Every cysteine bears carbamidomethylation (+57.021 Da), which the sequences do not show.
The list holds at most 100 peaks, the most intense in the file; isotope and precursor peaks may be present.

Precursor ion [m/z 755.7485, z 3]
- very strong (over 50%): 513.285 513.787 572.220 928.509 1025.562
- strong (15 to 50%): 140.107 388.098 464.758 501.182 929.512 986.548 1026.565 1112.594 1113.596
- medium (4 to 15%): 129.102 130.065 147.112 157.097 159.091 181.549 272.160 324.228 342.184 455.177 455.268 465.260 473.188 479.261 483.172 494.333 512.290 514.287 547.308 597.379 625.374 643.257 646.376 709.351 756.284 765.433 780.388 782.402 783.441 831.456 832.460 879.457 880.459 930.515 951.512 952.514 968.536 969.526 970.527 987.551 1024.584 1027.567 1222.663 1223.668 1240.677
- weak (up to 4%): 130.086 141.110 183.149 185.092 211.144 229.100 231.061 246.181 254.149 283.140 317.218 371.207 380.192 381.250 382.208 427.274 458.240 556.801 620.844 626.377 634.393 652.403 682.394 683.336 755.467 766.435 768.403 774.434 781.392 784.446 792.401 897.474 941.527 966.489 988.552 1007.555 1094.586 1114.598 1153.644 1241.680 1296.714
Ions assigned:
147.112  y1
246.181  y2
317.218  y3
547.308  y5
646.376  y6
774.434  y7
831.456  y8
928.509  y9
464.758  y9^2
1025.562  y10
513.285  y10^2
1112.594  y11
556.801  y11^2
1296.714  y12
229.100  b2
342.184  b3
455.268  b4
512.290  b5
625.374  b6
682.394  b7
783.441  b8
969.526  b9
1153.644  b10
1240.677  b11
620.844  b11^2
129.102  y1-H2O
130.086  y1-NH3
1007.555  y10-H2O
1094.586  y11-H2O
897.474  y17-NH3^2
765.433  b8-H2O
951.512  b9-H2O
1222.663  b11-H2O
427.274  a4
597.379  a6
941.527  a9
157.097  internal-SP-CO
183.149  internal-PI-CO
185.092  internal-SP
211.144  internal-PI
254.149  internal-K(prop)S-H2O
272.160  internal-K(prop)S
283.140  internal-PGQ
324.228  internal-PIL
371.207  internal-WK(prop)
380.192  internal-PPGQ
381.250  internal-PILG
382.208  internal-PGQV
458.240  internal-WK(prop)S
479.261  internal-PPGQV
494.333  internal-PILGL
159.091  imm. W
465.260  y9^2 isotope
513.787  y10^2 isotope
514.287  y10^2 2nd isotope
626.377  b6 isotope
766.435  b8-H2O isotope
784.446  b8 isotope
832.460  y8 isotope
929.512  y9 isotope
930.515  y9 2nd isotope
952.514  b9-H2O isotope
970.527  b9 isotope
1026.565  y10 isotope
1027.567  y10 2nd isotope
1113.596  y11 isotope
1114.598  y11 2nd isotope
1223.668  b11-H2O isotope
1241.680  b11 isotope
Potential peptides: {"MPILGLGTWK(prop)SPPGQVTEAVK": "high"}
PTMs: propionylation on K10
Formula: C104H169N25O29S
Error: -0.1 ppm
Matched intensity: 69%
Bonds covered: 18 of 20
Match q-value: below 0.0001
Protein: Aldo-keto reductase family 1 member B1 (AKR1B1, P15121)
Position in protein: 13-33
Taxon: Homo sapiens
Observed mass: 2264.224 Da
Residues whose order the peaks leave open: M1-P2, T17-E18

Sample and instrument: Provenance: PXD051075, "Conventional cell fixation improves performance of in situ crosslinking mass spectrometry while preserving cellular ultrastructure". Species listed for the study: Escherichia coli and Homo sapiens. Sample details: strain: A549; material: cells; treatment: 4% formaldehyde fixation; dose: 1 mM labeling reagent; time: 30 min labeling; medium: Ham's F-12K with 10% FBS. Cleaved with trypsin. Spectra from Orbitrap Eclipse, fragmentation method HCD.